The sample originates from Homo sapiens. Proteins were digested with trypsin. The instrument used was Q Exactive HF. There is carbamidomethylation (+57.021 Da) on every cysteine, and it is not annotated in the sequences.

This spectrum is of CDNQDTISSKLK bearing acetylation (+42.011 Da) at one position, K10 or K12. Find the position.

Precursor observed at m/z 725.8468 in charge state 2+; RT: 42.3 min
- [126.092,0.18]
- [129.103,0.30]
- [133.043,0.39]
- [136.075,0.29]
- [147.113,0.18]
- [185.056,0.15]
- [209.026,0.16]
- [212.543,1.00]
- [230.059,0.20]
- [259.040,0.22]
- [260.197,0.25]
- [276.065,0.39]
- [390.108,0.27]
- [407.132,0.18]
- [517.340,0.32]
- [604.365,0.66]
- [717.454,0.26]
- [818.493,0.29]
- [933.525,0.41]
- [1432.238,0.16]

K10 fits y(1) at 147.113 and y(2) at 260.197; the alternative, K12, fails to. The position is K10, as in CDNQDTISSK[Acetyl]LK.

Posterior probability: 99%
Marked peaks: 147.11 y(1), 260.20 y(2), 517.34 y(4), 604.37 y(5), 717.45 y(6), 818.49 y(7), 933.53 y(8), 276.07 b(2), 390.11 b(3), 129.10 y(1)-18, 133.04 a(1), 126.09 Imm-K(ac)-17